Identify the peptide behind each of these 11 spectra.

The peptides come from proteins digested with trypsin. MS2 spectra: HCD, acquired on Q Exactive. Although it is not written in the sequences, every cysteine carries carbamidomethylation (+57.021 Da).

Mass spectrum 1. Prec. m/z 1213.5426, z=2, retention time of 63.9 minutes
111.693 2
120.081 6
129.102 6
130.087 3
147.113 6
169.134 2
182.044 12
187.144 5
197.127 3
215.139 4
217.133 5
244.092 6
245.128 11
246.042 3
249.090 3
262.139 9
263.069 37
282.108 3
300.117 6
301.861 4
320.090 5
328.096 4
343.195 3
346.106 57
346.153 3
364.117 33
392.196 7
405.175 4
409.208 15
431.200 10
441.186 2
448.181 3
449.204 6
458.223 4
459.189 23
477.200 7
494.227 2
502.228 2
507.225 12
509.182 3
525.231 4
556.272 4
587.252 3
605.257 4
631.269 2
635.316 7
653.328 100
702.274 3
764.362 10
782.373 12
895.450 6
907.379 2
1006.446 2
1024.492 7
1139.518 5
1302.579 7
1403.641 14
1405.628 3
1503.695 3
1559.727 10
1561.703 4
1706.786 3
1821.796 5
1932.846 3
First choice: DM(ox)TIQDFGVTYDELEPFFDK
Confidence: 0.99
Not ruled out: none
Formula: C110H156N22O38S
Calculated mass: 2425.0672 Da
Mass error: +1.4 ppm
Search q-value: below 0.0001
Order not fixed by the main ion series: D1-M2, G8-V9
Marked peaks: y5 (653.328), b3-H2O (346.106), b2 (263.069), b3 (364.117), b4-H2O (459.189), y3 (409.208), y11 (1403.641), y6 (782.373), internal-PFFD (507.225), internal-PF (245.128), y6-H2O (764.362), y13 (1559.727), y2 (262.139), y5-H2O (635.316), internal-PFF (392.196), y8 (1024.492), y10 (1302.579), b4 (477.200), a4 (449.204), imm F (120.081), y1-H2O (129.102), y7 (895.450), b3-CH4SO (300.117), internal-QD (244.092), y1 (147.113), internal-TI-CO (187.144), internal-PF-CO (217.133), y9 (1139.518), y15 (1821.796), internal-TI (215.139), y4 (556.272), b5 (605.257), internal-TIQD (458.223), y14 (1706.786), b6-H2O (702.274), internal-M(ox)T (249.090), internal-QDFG (448.181), y16-NH3 (1932.846), internal-TI-H2O (197.127), internal-TIQ (343.195), y1-NH3 (130.087), b5-H2O (587.252)

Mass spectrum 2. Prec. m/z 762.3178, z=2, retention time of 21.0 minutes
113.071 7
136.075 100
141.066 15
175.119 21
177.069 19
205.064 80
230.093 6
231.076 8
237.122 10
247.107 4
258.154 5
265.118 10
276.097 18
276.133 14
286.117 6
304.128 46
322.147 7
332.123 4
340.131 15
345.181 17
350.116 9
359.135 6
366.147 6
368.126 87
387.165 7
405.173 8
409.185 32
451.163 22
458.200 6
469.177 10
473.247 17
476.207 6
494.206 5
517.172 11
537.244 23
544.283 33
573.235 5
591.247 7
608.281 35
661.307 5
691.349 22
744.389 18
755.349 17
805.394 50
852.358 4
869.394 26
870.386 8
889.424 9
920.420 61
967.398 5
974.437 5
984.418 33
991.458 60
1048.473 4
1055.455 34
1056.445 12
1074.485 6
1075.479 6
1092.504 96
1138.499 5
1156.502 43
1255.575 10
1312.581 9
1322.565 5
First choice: M(ox)GYTADNFAQSM(ox)R
Confidence: 0.99
Not ruled out: none
Formula: C62H94N18O23S2
Calculated mass: 1522.6181 Da
Mass error: +2.0 ppm
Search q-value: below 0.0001
Order not fixed by the main ion series: M1-G2, S11-M12
Marked peaks: imm Y (136.075), y10-CH4SO (1092.504), b3 (368.126), b2 (205.064), y8-CH4SO (920.420), y9-CH4SO (991.458), y7-CH4SO (805.394), b3-CH4SO (304.128), y10 (1156.502), y5 (608.281), y9 (1055.455), y5-CH4SO (544.283), y8 (984.418), y3 (409.185), y7 (869.394), y4 (537.244), y6-CH4SO (691.349), b4-H2O (451.163), y1 (175.119), a2 (177.069), y6 (755.349), y4-CH4SO (473.247), a3 (340.131), b2-CH4SO (141.066), b4 (469.177), y11-CH4SO (1255.575), internal-YT (265.118), internal-YT-CO (237.122), y12-CH4SO (1312.581), b3-H2O (350.116), b4-CH4SO (405.173), y10-H2O (1138.499), y8-NH3 (967.398), y2-CH4SO (258.154), y7-NH3 (852.358), internal-YT-H2O (247.107)

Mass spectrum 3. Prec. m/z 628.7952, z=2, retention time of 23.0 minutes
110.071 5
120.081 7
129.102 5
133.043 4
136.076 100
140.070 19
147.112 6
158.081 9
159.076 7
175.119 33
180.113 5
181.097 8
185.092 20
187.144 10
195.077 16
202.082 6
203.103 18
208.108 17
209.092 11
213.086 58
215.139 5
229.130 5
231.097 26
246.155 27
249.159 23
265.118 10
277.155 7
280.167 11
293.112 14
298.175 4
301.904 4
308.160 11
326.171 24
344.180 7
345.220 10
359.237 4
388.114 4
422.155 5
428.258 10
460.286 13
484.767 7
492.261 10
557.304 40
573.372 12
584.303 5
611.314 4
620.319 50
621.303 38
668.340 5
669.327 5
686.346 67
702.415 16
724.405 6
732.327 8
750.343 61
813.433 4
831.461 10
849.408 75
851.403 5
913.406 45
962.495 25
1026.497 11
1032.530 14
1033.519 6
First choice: ETLYEEM(ox)VAR
Confidence: 0.99
Not ruled out: none
Formula: C53H85N13O20S
Calculated mass: 1255.5755 Da
Mass error: +0.3 ppm
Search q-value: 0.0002
Order not fixed by the main ion series: E1-T2
Marked peaks: imm Y (136.076), y7-CH4SO (849.408), y6-CH4SO (686.346), y6 (750.343), b2-H2O (213.086), y7 (913.406), y5-CH4SO (557.304), y5 (621.303), y1 (175.119), y2 (246.155), b2 (231.097), y8-CH4SO (962.495), b3-H2O (326.171), internal-LY-CO (249.159), a2 (203.103), internal-YE (293.112), y8 (1026.497), y3 (345.220), y4 (492.261), internal-TL-CO (187.144), y4-CH4SO (428.258), internal-YE-CO (265.118), y6-H2O (732.327), b3 (344.180), internal-LY (277.155), internal-TL (215.139), y2-NH3 (229.130), internal-YEE (422.155)

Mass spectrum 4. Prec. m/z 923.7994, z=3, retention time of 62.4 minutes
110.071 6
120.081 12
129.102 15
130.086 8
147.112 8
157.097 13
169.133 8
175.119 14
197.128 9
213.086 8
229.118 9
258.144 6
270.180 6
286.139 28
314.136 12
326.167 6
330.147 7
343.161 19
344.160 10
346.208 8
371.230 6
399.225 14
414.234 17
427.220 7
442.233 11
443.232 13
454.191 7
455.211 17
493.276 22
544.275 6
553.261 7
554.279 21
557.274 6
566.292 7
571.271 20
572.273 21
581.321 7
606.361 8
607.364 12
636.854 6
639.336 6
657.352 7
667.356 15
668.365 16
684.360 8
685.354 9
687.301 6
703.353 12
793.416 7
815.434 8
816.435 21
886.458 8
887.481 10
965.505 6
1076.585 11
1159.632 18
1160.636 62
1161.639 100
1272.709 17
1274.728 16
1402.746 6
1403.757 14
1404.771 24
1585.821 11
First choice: MPTLDEINQAAPDTPVFILHLYDR
Confidence: 0.90
Not ruled out: none
Formula: C125H193N31O38S
Calculated mass: 2768.3844 Da
Mass error: -2.9 ppm
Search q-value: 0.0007
Order not fixed by the main ion series: M1-T3, D5-E6, I7-A11, P12-T14, P15-V16, F17-I18, L21-D23
Marked peaks: y6 (816.435), y10 (1272.709), y1 (175.119), b4 (443.232), y5 (703.353), imm F (120.081), y8 (1076.585), y13 (1585.821), y13 2+ (793.416), b3 (330.147), y4 (566.292), b6 (687.301), imm H (110.071), y10 2+ (636.854)

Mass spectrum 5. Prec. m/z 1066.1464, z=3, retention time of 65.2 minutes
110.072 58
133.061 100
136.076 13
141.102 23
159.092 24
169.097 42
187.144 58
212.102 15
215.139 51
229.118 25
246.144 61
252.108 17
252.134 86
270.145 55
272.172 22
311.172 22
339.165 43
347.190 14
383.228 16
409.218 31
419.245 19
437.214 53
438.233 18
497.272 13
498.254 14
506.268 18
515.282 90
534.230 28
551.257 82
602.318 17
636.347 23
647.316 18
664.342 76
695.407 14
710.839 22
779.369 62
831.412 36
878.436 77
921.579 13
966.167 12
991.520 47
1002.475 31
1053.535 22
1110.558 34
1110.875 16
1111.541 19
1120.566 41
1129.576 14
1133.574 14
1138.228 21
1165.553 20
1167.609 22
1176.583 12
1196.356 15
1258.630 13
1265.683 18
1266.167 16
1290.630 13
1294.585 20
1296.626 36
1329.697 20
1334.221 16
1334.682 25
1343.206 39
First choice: (pyro)-QNIVNGQQM(ox)ESPDYWLEYGNPWEFPR
Confidence: 0.90
Not ruled out: none
Formula: C145H198N36O45S
Calculated mass: 3195.4032 Da
Mass error: +4.4 ppm
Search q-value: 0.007
Order not fixed by the main ion series: Q1-I3, N5-L16, G19-N20, P21-E23, P25-R26
Marked peaks: b3 (339.165), y6 (831.412), y8 (1002.475), imm W (159.092), a3 (311.172), y2 (272.172), y10 (1294.585), y9 (1165.553), y3 (419.245), b4 (438.233), imm Y (136.076)

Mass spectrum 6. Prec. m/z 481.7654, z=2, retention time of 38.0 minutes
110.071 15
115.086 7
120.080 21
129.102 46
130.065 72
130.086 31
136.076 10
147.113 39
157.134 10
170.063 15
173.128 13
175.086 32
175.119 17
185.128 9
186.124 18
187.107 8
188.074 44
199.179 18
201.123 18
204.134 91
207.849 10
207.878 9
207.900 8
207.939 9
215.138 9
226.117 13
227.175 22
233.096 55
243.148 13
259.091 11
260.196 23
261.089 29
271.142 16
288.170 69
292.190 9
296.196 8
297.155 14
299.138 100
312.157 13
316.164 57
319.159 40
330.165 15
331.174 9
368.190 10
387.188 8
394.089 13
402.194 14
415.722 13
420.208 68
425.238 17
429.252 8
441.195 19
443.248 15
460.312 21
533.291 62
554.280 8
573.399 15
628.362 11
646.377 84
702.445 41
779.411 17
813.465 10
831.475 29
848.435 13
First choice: MEELSLIK
Confidence: 0.99
Not ruled out: none
Formula: C42H75N9O14S
Calculated mass: 961.5154 Da
Mass error: +0.9 ppm
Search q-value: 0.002
Order not fixed by the main ion series: S5-L6
Marked peaks: a2 (233.096), y1-H2O (129.102), y6 (702.445), y1 (147.113), y1-NH3 (130.086), y7 (831.475), b2 (261.089), y2 (260.196), y4 (460.312), y5 (573.399), y7-H2O (813.465)

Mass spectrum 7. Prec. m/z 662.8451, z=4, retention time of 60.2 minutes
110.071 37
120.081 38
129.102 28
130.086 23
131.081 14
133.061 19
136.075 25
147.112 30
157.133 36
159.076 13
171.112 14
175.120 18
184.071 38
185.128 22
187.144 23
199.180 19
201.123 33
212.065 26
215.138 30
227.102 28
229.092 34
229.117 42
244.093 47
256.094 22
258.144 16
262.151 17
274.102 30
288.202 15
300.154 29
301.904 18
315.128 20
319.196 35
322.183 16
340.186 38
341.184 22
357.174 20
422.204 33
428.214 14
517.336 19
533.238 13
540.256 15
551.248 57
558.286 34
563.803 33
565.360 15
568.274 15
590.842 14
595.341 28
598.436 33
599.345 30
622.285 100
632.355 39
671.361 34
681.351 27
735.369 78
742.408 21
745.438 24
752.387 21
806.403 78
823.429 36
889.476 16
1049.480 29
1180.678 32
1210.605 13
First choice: ASDLDGALQEM(ox)LAHPGPALLDVVTAK
Confidence: 0.90
Not ruled out: none
Formula: C115H190N30O39S
Calculated mass: 2647.3527 Da
Mass error: -0.5 ppm
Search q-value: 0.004
Order not fixed by the main ion series: A1-S2, L4-Q9, E10-H14, P15-L19, T24-A25
Marked peaks: internal-DGA (244.093), y6 (632.355), imm H (110.071), y3 (319.196), y2-NH3 (201.123), y12 (1180.678), y1 (147.112), b3 (274.102), y1-H2O (129.102), y7 (745.438), y1-NH3 (130.086), b3-H2O (256.094), internal-LDGA (357.174), y5 (517.336), internal-LAH (322.183), y17 2+ (889.476), y12 2+ (590.842), a2 (131.081), b2 (159.076)

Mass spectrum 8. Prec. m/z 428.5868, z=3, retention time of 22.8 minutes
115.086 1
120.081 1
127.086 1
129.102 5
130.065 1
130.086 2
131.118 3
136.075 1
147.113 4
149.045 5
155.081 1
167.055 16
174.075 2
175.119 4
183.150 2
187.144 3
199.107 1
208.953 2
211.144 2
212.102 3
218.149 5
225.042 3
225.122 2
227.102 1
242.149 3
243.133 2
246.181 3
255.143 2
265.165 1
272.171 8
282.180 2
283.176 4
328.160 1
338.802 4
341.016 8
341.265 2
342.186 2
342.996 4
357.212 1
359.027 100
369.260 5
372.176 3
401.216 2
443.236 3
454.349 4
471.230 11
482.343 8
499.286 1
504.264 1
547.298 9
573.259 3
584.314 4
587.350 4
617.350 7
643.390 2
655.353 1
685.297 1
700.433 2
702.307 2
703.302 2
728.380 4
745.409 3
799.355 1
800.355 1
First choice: RANELLAQQLK
Confidence: 0.90
Not ruled out: none
Formula: C55H98N18O17
Calculated mass: 1282.7357 Da
Mass error: +2.2 ppm
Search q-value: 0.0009
Order not fixed by the main ion series: R1-N3, A7-L10
Marked peaks: b4 (471.230), y1-H2O (129.102), b5 (584.314), y1 (147.113), y5 (587.350), a4 (443.236), y1-NH3 (130.086), y6 (700.433), b3 (342.186), y4-NH3 (499.286), b9-NH3 2+ (504.264)

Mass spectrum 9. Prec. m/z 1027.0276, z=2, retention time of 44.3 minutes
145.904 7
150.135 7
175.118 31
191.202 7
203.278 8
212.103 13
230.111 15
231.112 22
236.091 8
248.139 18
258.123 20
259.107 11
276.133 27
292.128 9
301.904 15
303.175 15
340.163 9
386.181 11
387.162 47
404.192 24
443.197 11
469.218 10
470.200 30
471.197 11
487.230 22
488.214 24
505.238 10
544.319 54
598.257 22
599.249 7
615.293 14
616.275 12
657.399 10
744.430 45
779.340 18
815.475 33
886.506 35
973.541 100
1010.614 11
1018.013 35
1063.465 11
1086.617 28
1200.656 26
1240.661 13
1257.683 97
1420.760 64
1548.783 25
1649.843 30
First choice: QFQTQYGNISAASIGAIQR
Confidence: 0.99
Not ruled out: none
Formula: C89H141N27O29
Calculated mass: 2052.0389 Da
Mass error: +0.9 ppm
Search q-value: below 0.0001
Order not fixed by the main ion series: Q1-F2, G15-I17
Marked peaks: y10 (973.541), y13 (1257.683), y14 (1420.760), y5 (544.319), b3-NH3 (387.162), y7 (744.430), y9 (886.506), p-H2O 2+ (1018.013), y8 (815.475), y1 (175.118), y16 (1649.843), y11 (1086.617), b2 (276.133), y12 (1200.656), y15 (1548.783), b4-NH3 (488.214), b3 (404.192), b4-H2O (487.230), b2-H2O (258.123), b6-NH3 (779.340), a2 (248.139), y2 (303.175), internal-QT (230.111), b5-H2O (615.293), internal-QT-H2O (212.103), y13-NH3 (1240.661), b5-NH3 (616.275), b3-H2O (386.181), b2-NH3 (259.107), b9-NH3 (1063.465), y6 (657.399), b4 (505.238), internal-QY (292.128)

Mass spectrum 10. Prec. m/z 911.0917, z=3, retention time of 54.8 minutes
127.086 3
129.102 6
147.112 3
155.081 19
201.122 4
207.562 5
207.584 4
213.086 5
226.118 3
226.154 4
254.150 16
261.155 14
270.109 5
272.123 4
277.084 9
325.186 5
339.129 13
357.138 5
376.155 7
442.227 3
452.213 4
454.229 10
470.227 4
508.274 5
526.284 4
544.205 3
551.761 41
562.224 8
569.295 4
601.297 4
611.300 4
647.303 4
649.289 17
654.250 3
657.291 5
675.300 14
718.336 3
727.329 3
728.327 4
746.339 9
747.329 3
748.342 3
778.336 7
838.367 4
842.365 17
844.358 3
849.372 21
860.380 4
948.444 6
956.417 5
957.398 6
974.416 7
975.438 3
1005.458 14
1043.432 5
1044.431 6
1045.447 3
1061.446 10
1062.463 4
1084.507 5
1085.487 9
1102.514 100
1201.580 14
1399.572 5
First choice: DLM(ox)EGLANNSPDGSIVPGVAESWDNK
Confidence: 0.98
Not ruled out: none
Formula: C115H179N31O44S
Calculated mass: 2730.2443 Da
Mass error: +3.3 ppm
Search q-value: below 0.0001
Order not fixed by the main ion series: D1-M3, E4-G5, P11-I15, S22-D24
Marked peaks: y10 (1102.514), y10 2+ (551.761), y7 (849.372), internal-PG (155.081), b8-H2O (842.365), y5 (649.289), internal-VPG (254.150), y9 (1005.458), y11 (1201.580), b6 (675.300), y2 (261.155), b10 (1061.446), internal-PGVAE (454.229), internal-M(ox)E (277.084), b7 (746.339), y10-NH3 (1085.487), b5 (562.224), y6 (778.336), b3 (376.155), b9 (974.416), y1-H2O (129.102), b10-NH3 (1044.431), y8 (948.444), b9-NH3 (957.398), internal-PDG (270.109), internal-PGVA (325.186), internal-SPDG (357.138), y10-H2O (1084.507), internal-PD (213.086), b6-H2O (657.291), b10-H2O (1043.432), b14-H2O (1399.572), b9-H2O (956.417), internal-PDGSI (470.227), a2 (201.122), y11 2+ (601.297), internal-PDGSIV (569.295), b7-H2O (728.327), a6 (647.303), b6-CH4SO (611.300), b8 (860.380), b5-H2O (544.205), y1 (147.112), internal-PG-CO (127.086)

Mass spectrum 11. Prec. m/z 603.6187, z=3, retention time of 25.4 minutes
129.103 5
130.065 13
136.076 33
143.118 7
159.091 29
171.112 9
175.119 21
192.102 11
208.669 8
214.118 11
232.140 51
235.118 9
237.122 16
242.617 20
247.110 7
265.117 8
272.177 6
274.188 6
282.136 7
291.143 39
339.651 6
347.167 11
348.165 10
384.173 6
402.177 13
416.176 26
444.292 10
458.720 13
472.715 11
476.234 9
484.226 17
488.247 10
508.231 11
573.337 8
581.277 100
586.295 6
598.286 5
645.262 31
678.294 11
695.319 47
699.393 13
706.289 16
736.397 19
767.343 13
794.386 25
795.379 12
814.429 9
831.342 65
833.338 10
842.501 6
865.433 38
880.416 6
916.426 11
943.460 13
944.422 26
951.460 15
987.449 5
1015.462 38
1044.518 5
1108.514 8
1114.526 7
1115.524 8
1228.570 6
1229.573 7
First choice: M(ox)DRPEWIAVNPHDGR
Confidence: 0.90
Not ruled out: none
Formula: C77H117N25O24S
Calculated mass: 1807.8424 Da
Mass error: -4.5 ppm
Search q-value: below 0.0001
Order not fixed by the main ion series: M1-E5
Marked peaks: y5 (581.277), b6 (831.342), y2 (232.140), y6 (695.319), y5 2+ (291.143), y8 (865.433), b8 (1015.462), b5 (645.262), imm W (159.091), b6 2+ (416.176), b7 (944.422), y7 (794.386), y1 (175.119), y4 2+ (242.617), y4 (484.226), b8-CH4SO (951.460), b6-CH4SO (767.343), y3 (347.167), b8 2+ (508.231), y6-NH3 (678.294), a7 (916.426), internal-VN (214.118), b7 2+ (472.715), y6 2+ (348.165), internal-PH (235.118), internal-AV (171.112), b9 M+1 (1115.524), b9 (1114.526), b10 M+1 (1229.573), internal-AV-CO (143.118), y5-H2O 2+ (282.136), y6-NH3 2+ (339.651), b10 (1228.570)